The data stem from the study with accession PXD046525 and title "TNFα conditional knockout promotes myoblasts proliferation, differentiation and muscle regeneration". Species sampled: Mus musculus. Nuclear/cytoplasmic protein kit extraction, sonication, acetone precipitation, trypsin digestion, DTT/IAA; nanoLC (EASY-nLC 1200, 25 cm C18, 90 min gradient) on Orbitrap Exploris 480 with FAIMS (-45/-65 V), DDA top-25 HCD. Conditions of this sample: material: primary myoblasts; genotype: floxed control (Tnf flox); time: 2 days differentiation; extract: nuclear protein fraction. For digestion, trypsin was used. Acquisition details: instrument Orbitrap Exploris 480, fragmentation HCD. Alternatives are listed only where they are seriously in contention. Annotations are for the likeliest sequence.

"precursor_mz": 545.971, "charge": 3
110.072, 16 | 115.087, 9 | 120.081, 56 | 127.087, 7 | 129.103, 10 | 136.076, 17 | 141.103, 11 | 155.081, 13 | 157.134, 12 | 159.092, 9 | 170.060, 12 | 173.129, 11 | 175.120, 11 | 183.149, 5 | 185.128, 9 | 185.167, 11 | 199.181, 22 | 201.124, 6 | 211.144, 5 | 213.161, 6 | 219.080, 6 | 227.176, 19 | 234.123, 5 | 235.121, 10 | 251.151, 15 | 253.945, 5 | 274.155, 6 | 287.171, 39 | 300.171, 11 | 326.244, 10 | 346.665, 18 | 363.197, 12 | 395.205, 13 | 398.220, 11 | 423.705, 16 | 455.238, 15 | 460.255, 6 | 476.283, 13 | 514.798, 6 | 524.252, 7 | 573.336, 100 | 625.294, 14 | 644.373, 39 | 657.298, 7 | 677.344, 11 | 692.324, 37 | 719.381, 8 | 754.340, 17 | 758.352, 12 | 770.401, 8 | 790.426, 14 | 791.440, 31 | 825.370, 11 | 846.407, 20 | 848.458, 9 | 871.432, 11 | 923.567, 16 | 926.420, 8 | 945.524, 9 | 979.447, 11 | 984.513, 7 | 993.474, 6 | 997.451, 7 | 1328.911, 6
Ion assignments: 136.076 -> Y immonium; 175.120 -> y1; 199.181 -> a2; 227.176 -> b2; 326.244 -> b3; 395.205 -> y3; 524.252 -> y4; 625.294 -> y5; 754.340 -> y6; 825.370 -> y7; 926.420 -> y8; 979.447 -> y9-H2O; 997.451 -> y9
Shortlist:
1. LLVITVATAETEGYR [high]
Mods: none
Intensity explained: 18%
Cleavages seen: 10 of 14
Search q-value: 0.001
Protein's organism: Mus musculus